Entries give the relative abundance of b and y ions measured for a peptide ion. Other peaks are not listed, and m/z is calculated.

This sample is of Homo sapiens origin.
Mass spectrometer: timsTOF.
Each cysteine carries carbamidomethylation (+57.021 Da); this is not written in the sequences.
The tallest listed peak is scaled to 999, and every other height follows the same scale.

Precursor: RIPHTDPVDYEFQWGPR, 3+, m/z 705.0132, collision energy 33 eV
409.219 / 999 <b7++>
458.754 / 448 <b8++>
360.693 / 374 <b6++>
516.267 / 350 <b9++>
1296.601 / 334 <y10>
460.225 / 330 <y7++>
504.304 / 315 <b4>
1031.527 / 307 <b9>
790.399 / 271 <y6>
799.884 / 271 <b13++>
329.193 / 263 <y3>
643.331 / 252 <y5>
720.379 / 228 <b6>
662.320 / 216 <b11++>
605.352 / 208 <b5>
515.273 / 185 <y4>
919.442 / 177 <y7>
916.500 / 126 <b8>
1197.532 / 110 <y9>
805.368 / 79 <y13++>
1323.633 / 75 <b11>
1393.654 / 35 <y11>

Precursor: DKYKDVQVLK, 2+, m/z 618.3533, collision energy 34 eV
701.419 / 999 <y6>
1089.594 / 964 <b9>
877.441 / 870 <b7>
407.193 / 846 <b3>
586.392 / 787 <y5>
992.578 / 646 <y8>
749.383 / 588 <b6>
487.324 / 400 <y4>
535.287 / 364 <b4>
244.129 / 353 <b2>
976.510 / 306 <b8>
650.314 / 282 <b5>
829.514 / 247 <y7>

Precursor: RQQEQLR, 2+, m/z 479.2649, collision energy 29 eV
783.411 / 999 <b6>
542.268 / 796 <b4>
670.327 / 769 <b5>
801.421 / 742 <y6>
673.363 / 699 <y5>
545.304 / 690 <y4>
285.167 / 513 <b2>
416.262 / 495 <y3>
413.226 / 460 <b3>

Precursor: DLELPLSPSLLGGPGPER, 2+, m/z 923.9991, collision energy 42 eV
358.161 / 999 <b3>
1079.584 / 601 <y11>
782.416 / 435 <y8>
471.245 / 403 <b4>
229.118 / 387 <b2>
681.382 / 370 <b6>
669.331 / 317 <y7>
612.310 / 311 <y6>
768.414 / 279 <b7>
1166.616 / 279 <y12>
1376.753 / 134 <y14>
555.289 / 59 <y5>

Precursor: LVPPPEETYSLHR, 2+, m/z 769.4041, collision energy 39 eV
1131.543 / 999 <y9>
425.262 / 683 <y3>
762.403 / 683 <b7>
675.357 / 529 <y5>
312.178 / 487 <y2>
776.405 / 452 <y6>
512.294 / 401 <y4>
1228.596 / 333 <y10>
1034.490 / 230 <y8>
905.448 / 171 <y7>

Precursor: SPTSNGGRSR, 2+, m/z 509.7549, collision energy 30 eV
834.418 / 999 <y8>
757.359 / 338 <b8>
646.338 / 297 <y6>
418.252 / 282 <y3>
931.470 / 182 <y9>
532.295 / 89 <y5>
844.391 / 48 <b9>

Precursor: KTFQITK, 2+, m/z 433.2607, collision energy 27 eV
737.419 / 999 <y6>
636.372 / 849 <y5>
489.303 / 763 <y4>
377.218 / 430 <b3>
248.160 / 419 <y2>
361.245 / 370 <y3>
719.409 / 317 <b6>
505.277 / 269 <b4>
618.361 / 226 <b5>

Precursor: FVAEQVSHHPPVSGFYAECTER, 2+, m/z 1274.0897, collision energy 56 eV
928.383 / 999 <y7>
1132.553 / 742 <b10>
898.442 / 601 <b8>
1035.501 / 380 <b9>
1512.679 / 80 <y13>